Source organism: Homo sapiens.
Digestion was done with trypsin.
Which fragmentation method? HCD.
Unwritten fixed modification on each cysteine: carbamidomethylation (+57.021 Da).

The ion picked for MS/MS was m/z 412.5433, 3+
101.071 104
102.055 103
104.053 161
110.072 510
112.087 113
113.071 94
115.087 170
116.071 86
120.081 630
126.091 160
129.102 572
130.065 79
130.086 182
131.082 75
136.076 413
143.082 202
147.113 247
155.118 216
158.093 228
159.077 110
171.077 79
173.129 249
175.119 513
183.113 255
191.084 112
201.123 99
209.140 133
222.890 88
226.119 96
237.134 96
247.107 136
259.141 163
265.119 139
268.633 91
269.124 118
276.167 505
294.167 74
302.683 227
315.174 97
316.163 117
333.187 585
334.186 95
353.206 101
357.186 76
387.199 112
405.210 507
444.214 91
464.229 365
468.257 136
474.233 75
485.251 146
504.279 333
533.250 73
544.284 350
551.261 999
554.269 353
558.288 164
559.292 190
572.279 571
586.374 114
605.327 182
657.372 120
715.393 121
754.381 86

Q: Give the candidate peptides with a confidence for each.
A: ERAQSLSMGTR [99%]

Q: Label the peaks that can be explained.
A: 175.119 [y1], 276.167 [y2], 333.187 [y3], 464.229 [y4], 551.261 [y5], 357.186 [b3], 485.251 [b4], 572.279 [b5], 158.093 [y1-NH3], 259.141 [y2-NH3], 315.174 [y3-H2O], 316.163 [y3-NH3], 533.250 [y5-H2O], 269.124 [b2-NH3], 554.269 [b5-H2O], 754.381 [b7-H2O], 102.055 [a1], 544.284 [a5], 101.071 [immonium Q], 104.053 [immonium M], 112.087 [immonium R-NH3]

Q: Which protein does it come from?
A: Alpha-aminoadipic semialdehyde synthase, mitochondrial (AASS, Q9UDR5), residues 470 to 480.

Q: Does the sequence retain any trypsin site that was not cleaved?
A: missed=1; after R2.

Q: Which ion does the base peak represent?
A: For m/z 551.261, the assignment is y5: the last 5 residues (SMGTR), charge 1+.

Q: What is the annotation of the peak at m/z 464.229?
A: The peak at m/z 464.229 is y4: the last 4 residues (MGTR), charge 1+.